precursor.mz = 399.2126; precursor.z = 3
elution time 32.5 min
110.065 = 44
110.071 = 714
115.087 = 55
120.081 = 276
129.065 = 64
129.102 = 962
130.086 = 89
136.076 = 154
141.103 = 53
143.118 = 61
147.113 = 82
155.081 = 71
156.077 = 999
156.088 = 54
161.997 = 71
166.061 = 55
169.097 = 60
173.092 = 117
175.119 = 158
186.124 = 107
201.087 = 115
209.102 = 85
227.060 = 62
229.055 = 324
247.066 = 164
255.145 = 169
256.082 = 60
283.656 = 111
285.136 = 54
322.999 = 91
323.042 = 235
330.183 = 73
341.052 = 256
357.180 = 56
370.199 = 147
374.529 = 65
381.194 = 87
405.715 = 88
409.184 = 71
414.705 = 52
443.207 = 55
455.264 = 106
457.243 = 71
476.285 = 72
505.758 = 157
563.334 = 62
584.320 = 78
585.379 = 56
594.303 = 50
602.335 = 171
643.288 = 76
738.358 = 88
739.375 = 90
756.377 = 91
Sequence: GKAEAHFSLVH - 99%
Modified residues: none; Calculated mass: 1194.6146 Da; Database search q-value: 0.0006; Peptide ends: one end was not made by the enzyme
Identified fragments: y1+ (156.08) | y2+ (255.15) | y4+ (455.26) | y5+ (602.34) | y6++ (370.20) | y7++ (405.72) | y9++ (505.76) | b2+ (186.12) | b5+ (457.24) | b6+ (594.30) | b8++ (414.71) | y5-H2O+ (584.32) | b2-NH3+ (169.10) | b3-H2O++ (120.08) | internal AE-CO (173.09) | internal AE (201.09) | internal AH (209.10) | internal HF (285.14) | internal AEAH (409.18) | internal AHFS (443.21) | imm(H) (110.07)

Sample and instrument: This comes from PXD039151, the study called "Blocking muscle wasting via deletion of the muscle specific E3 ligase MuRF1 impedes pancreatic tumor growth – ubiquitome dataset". This sample is of Mus musculus origin. Sample conditions: material: tibialis anterior muscle (pooled); extract: diGly (K-ε-GG) ubiquitin remnant peptide enrichment. The digest was prepared with trypsin. Recorded with HCD fragmentation (instrument: Orbitrap Fusion Lumos).